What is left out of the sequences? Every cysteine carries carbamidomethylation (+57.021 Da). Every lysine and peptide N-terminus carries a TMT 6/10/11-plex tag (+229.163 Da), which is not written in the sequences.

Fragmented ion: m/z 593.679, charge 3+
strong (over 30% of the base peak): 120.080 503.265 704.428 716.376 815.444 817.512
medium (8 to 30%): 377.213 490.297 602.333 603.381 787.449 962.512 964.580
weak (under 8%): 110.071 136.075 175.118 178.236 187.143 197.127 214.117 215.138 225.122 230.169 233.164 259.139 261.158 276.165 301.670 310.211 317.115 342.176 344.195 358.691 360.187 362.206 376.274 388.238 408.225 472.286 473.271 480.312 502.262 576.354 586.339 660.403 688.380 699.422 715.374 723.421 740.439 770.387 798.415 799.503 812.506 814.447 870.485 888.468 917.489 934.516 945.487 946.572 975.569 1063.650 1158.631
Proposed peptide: GTDVNVFITILTTR
Probability: 99%
Calculated monoisotopic mass: 1778.0141 Da; Cleavages seen: 12 of 13; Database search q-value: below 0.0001; Order not shown by the fragments: G1-T2
Annotated peaks: y1 (175.12) | y2 (276.17) | y3 (377.21) | y4 (490.30) | y5 (603.38) | y6 (704.43) | y7 (817.51) | y8 (964.58) | y9 (1063.65) | b2 (388.24) | b3 (503.27) | b4 (602.33) | b5 (716.38) | b6 (815.44) | b7 (962.51) | y2-NH3 (259.14) | y3-NH3 (360.19) | y4-H2O (472.29) | y4-NH3 (473.27) | y7-H2O (799.50) | y8-H2O (946.57) | b6-NH3 (798.42) | b7-NH3 (945.49) | b9-H2O (1158.63) | a5 (688.38) | a6 (787.45) | a7 (934.52) | internal-IT-CO (187.14) | internal-IT-H2O (197.13) | internal-VN (214.12) | internal-IT (215.14) | internal-FI-CO (233.16) | internal-FI (261.16) | internal-FIT-H2O (344.20) | internal-FIT (362.21) | imm. F (120.08) | cleaved tag (230.17)

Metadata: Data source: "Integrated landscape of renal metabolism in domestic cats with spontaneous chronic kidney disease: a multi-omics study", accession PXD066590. The origin of the sample is Felis catus. Sample conditions: material: kidney cortex. Digestion was done with trypsin. The measurements were made on Orbitrap Fusion Lumos.